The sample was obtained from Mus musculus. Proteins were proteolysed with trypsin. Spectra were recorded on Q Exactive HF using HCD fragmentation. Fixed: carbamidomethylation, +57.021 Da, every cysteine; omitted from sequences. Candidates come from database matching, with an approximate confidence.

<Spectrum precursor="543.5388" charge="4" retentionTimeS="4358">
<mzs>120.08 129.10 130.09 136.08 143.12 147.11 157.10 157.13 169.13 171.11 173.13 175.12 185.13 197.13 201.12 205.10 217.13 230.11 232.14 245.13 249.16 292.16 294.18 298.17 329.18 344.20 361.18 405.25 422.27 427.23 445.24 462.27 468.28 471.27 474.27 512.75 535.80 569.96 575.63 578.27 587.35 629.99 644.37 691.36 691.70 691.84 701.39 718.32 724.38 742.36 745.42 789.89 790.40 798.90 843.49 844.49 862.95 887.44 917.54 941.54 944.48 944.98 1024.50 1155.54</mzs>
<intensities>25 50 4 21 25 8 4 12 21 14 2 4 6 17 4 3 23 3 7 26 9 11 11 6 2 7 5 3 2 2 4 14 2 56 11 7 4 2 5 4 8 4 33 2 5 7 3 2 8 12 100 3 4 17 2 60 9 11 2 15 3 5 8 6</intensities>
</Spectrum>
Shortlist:
- VAIYKLTGAVMHYGNMKFK (0.99)
PTMs: none | Chemical formula: C101H159N25O24S2 | Precursor mass error: -7.8 ppm | Intensity explained: 38% | From protein: Myosin-4 (Myh4, Q5SX39) | Protein's organism: Mus musculus | Precursor neutral mass: 2170.126 Da | Order taken from the database: G8-A9, G14-M16
Identified fragments:
120.08,imm. F
129.10,y(1)-H2O
130.09,y(1)-NH3
136.08,imm. Y
143.12,a(2)
147.11,y(1)
171.11,b(2)
230.11,internal-TGA
294.18,y(2)
329.18,internal-TGAV
405.25,y(3)-NH3
422.27,y(3)
512.75,y(8)²⁺
575.63,y(15)³⁺
578.27,y(9)²⁺
629.99,y(16)³⁺
691.36,y(18)³⁺
691.70,y(18)³⁺ iso1
691.84,y(12)²⁺
724.38,y(6)
742.36,y(13)²⁺
789.89,y(14)-H2O²⁺
790.40,y(14)-H2O²⁺ iso1
798.90,y(14)²⁺
862.95,y(15)²⁺
887.44,y(7)
917.54,b(9)
944.48,y(16)²⁺
944.98,y(16)²⁺ iso1
1024.50,y(8)
1155.54,y(9)